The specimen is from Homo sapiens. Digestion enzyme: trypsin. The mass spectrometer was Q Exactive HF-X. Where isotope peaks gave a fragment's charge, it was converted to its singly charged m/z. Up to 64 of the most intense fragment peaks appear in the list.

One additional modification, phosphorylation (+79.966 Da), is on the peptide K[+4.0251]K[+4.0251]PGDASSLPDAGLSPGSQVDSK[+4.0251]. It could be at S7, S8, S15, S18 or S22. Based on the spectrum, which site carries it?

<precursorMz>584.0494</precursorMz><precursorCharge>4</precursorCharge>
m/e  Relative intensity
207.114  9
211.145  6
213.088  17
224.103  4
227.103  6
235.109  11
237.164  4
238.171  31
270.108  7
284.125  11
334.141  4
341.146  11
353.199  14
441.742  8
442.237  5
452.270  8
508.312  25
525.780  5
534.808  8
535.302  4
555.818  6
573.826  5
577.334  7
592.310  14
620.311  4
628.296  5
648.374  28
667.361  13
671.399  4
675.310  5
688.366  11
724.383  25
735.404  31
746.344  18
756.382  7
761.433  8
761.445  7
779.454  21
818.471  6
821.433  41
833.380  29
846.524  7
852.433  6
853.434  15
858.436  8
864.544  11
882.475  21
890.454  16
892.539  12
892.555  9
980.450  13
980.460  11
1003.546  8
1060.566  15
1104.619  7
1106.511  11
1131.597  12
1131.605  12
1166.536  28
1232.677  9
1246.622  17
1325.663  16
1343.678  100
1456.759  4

Position of the modification: S15. Written out: K[+4.0251]K[+4.0251]PGDASSLPDAGLS[+79.9663]PGSQVDSK[+4.0251]. Ion evidence (y6 at 667.361, y7 at 724.383 and y8 at 821.433) fits S15, not S18. Judged by b8 at 779.454, b9 at 892.539 and b13 at 1232.677, the fit is to S15 and not to S8. The evidence from y2 at 238.171, y7 at 724.383 and y8 at 821.433 fits S15 and not S22.

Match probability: 0.99
Interpreted peaks: 211.15 internal LP, 213.09 internal PD, 238.17 y2, 270.11 internal PGD, 284.13 internal PDA, 341.15 internal PGDA, 353.20 y3, 452.27 y4, 667.36 y6, 724.38 y7, 761.45 b8-H2O, 779.45 b8, 821.43 y8, 864.54 a9, 890.45 y9-H3PO4, 892.54 b9, 1003.55 y10-H3PO4, 1060.57 y11-H3PO4, 1104.62 b11, 1131.60 y12-H3PO4, 1232.68 b13, 1246.62 y13-H3PO4, 1343.68 y14-H3PO4, 1456.76 y15-H3PO4